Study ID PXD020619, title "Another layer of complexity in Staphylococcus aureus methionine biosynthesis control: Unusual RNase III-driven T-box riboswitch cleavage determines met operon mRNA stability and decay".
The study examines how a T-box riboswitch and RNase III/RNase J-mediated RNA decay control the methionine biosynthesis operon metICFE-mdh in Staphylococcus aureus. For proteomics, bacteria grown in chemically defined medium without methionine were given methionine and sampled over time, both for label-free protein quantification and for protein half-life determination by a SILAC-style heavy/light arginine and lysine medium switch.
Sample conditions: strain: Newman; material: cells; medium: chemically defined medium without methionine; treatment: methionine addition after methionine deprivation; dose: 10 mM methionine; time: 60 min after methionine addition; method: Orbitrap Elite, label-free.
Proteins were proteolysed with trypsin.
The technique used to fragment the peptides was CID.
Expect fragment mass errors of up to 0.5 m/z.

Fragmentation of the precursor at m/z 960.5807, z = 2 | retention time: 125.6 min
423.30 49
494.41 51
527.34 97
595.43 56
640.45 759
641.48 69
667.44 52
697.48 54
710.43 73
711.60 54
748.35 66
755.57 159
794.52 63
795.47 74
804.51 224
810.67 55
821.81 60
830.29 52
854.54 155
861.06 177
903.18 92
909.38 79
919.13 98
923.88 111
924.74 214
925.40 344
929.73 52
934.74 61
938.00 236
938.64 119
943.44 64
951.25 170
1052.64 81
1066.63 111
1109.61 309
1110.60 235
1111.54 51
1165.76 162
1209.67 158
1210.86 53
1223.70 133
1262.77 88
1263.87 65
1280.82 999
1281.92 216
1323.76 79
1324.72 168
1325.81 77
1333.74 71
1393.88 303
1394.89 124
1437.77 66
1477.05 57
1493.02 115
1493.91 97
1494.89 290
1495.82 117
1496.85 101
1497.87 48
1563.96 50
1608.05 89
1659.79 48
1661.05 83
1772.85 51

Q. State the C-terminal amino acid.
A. Residue: lysine (K).

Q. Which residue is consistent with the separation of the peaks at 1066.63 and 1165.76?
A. The step is 99.13; valine (V) has residue mass 99.07 and matches it.

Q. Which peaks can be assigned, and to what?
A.
| m/z | ion |
|---|---|
| 527.34 | b5 |
| 640.45 | y6 or b6 |
| 697.48 | b7 |
| 755.57 | y7 |
| 794.52 | b8-NH3 |
| 854.54 | y8 |
| 903.18 | y18++ |
| 1052.64 | y10 |
| 1066.63 | b11 |
| 1109.61 | y11 |
| 1110.60 | y11 iso1 |
| 1165.76 | b12 |
| 1223.70 | y12 |
| 1262.77 | b13-H2O or y13-H2O |
| 1280.82 | y13 |
| 1281.92 | y13 iso1 |
| 1393.88 | y14 |
| 1394.89 | y14 iso1 |
| 1477.05 | b15 |
| 1493.02 | y15 |
| 1493.91 | y15 iso1 |
| 1563.96 | y16 |
| 1661.05 | b17 |

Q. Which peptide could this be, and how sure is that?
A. DKLAVIGNGVVVDPVALLK (prob. 99%)

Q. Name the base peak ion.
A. Identity of m/z 1280.82: y13 - the last 13 residues (GNGVVVDPVALLK), charge 1+.

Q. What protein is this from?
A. Adenylosuccinate synthetase (purA, P65884), residues 63 to 81.

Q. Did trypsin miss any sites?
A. 1 skipped, after K2.